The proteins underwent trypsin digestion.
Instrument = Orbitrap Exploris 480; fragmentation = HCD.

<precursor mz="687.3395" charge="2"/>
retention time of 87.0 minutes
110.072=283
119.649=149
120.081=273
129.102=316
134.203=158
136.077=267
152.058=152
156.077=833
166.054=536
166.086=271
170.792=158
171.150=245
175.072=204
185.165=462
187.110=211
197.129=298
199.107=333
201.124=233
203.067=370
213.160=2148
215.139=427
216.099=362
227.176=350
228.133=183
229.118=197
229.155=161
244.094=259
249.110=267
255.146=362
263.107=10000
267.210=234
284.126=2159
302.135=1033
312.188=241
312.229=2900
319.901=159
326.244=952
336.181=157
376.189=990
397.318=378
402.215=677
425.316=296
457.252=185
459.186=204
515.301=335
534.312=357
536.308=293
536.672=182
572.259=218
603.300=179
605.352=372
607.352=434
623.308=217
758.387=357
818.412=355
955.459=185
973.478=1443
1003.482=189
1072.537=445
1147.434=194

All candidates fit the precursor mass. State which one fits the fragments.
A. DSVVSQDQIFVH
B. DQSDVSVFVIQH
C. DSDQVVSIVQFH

Which one? A, DSVVSQDQIFVH. b and y ions that find a matching peak: 9 for A, 2 for B and 2 for C.

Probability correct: 0.99
Peak assignments: y1 +H (156.08); y2 +V (255.15); y3 +F (402.22); y4 +I (515.30); y6 +DQ (758.39); y8 +SQ (973.48); y9 +V (1072.54); b2 +DS (203.07); b3 +V (302.14); y8-H2O (955.46); b3-H2O (284.13); a2 (175.07); internal SQDQ (459.19); immonium H (110.07); immonium F (120.08)